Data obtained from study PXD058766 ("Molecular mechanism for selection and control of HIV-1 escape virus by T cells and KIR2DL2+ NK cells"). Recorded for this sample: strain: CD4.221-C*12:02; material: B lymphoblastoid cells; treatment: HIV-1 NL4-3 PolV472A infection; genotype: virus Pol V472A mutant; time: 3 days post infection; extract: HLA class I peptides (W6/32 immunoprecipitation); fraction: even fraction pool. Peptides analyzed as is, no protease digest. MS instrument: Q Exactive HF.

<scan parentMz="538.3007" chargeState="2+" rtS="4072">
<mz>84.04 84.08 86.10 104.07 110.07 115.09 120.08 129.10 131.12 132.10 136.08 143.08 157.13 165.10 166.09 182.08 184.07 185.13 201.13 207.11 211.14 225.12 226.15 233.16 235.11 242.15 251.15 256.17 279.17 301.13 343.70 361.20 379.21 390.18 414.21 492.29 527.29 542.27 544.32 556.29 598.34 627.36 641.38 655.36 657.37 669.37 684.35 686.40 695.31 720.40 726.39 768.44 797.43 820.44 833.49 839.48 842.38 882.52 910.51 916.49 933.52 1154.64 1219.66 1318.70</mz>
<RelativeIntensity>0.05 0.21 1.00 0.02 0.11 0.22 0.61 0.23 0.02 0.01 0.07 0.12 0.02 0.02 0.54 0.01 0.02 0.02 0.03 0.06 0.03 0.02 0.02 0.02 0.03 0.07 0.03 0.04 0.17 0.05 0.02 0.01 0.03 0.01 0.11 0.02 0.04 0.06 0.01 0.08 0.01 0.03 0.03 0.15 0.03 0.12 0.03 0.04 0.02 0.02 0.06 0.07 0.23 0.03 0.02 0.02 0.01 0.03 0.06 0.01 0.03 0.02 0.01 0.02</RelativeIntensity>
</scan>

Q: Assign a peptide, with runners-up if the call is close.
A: AAIYHLQLF [confident]

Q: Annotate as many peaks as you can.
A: 166.09 -> y1+, 279.17 -> y2+, 657.37 -> y5+, 820.44 -> y6+, 933.52 -> y7+, 143.08 -> b2+, 256.17 -> b3+, 556.29 -> b5+, 669.37 -> b6+, 797.43 -> b7+, 910.51 -> b8+, 916.49 -> y7-NH3+, 115.09 -> a2+, 641.38 -> a6+, 882.52 -> a8+, 157.13 -> internal-AI-CO, 185.13 -> internal-AI, 242.15 -> internal-LQ, 251.15 -> internal-HL, 301.13 -> internal-YH, 379.21 -> internal-HLQ, 414.21 -> internal-IYH, 492.29 -> internal-HLQL, 542.27 -> internal-YHLQ, 84.04 -> immonium Q-NH3, 86.10 -> immonium L/I, 110.07 -> immonium H, 120.08 -> immonium F, 136.08 -> immonium Y

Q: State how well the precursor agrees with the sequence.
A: A theoretical m/z of 538.3004 puts the error at +0.6 ppm.

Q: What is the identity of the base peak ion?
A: The ion observed at m/z 86.10 is immonium L/I. It represents the immonium ion of leucine or isoleucine.

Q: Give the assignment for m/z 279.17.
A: m/z 279.17 is assigned as y2+, that is, the last 2 residues (LF), charge 1+.

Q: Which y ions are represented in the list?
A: y1, y2, y5, y6 and y7.